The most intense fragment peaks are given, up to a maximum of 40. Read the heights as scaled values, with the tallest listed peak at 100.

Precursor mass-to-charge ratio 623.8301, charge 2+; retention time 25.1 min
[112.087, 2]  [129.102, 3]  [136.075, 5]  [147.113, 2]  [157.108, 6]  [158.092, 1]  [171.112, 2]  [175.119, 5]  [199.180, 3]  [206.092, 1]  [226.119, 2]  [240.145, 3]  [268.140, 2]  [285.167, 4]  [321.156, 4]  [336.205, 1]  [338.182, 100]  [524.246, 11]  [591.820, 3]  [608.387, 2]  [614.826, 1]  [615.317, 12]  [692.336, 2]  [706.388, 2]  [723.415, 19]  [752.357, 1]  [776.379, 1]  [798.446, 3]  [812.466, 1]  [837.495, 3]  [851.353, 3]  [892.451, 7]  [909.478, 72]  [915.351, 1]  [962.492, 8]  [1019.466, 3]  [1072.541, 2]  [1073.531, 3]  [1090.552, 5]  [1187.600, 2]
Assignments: y1 +R (175.119) | y2 +Y (338.182) | y4 +AD (524.246) | y6 +ID (752.357) | y8 +PI (962.492) | y9 +Q (1090.552) | b2 +RQ (285.167) | b5 +PII (608.387) | b6 +D (723.415) | b8 +AD (909.478) | b9 +Y (1072.541) | y1-H2O (157.108) | y1-NH3 (158.092) | y2-NH3 (321.156) | y9-NH3 (1073.531) | b2-NH3 (268.140) | b6-NH3 (706.388) | b8-NH3 (892.451) | prec-H2O++ (614.826) | prec-NH3++ (615.317) | internal QP (226.119) | immonium R-NH3 (112.087) | immonium Y (136.075)
Possible identities: {"RQPIIDADYR": "confident"}
PTMs: none; Formula: C54H87N17O17; Calculated mass: 1245.6466 Da; Backbone bonds with an ion: 7 of 9; Observed mass: 1245.646 Da; Order not fixed by the main ion series: P3-I4, A7-D8

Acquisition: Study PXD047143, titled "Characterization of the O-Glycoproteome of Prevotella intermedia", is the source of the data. The sample analysed here came from Prevotella intermedia ATCC 25611 = DSM 20706. Experimental condition: strain: ATCC 25611. The protease here was trypsin. These spectra were measured on Orbitrap Fusion Lumos.